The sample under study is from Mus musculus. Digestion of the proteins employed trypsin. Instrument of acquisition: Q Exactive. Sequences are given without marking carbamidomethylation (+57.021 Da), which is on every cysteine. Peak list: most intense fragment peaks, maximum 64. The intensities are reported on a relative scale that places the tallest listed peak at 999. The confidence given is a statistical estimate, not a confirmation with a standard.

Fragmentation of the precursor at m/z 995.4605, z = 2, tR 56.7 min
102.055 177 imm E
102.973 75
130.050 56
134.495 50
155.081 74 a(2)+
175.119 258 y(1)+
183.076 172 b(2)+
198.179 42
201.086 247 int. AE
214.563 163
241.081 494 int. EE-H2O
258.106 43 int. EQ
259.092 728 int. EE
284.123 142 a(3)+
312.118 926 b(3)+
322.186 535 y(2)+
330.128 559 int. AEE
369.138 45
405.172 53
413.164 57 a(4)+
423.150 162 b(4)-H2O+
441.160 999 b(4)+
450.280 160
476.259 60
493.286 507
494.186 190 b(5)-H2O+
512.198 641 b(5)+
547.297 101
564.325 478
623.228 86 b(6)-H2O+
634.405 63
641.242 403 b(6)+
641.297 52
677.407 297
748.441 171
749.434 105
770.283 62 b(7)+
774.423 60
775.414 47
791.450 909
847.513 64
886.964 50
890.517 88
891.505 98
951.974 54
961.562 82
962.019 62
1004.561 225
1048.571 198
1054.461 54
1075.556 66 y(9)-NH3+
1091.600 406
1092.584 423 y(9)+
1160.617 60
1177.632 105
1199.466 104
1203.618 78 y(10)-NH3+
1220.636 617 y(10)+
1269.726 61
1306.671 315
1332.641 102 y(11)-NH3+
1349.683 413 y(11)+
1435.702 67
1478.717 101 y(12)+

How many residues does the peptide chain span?
The peptide is 17 residues long.

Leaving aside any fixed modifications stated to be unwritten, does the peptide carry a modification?
Yes, specifically cyclisation to pyroglutamate on the N-terminus and acetylation on K15.

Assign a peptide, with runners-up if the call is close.
1. [Gln->pyro-Glu]-QAEEAEEQANTNLSK[Acetyl]FR [high, 99%]

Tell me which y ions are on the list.
y1, y2, y9, y10, y11 and y12.

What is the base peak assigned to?
The peak at m/z 441.160 belongs to b(4)+, i.e. the first 4 residues (QAEE), charge 1+.

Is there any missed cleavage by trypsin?
None present.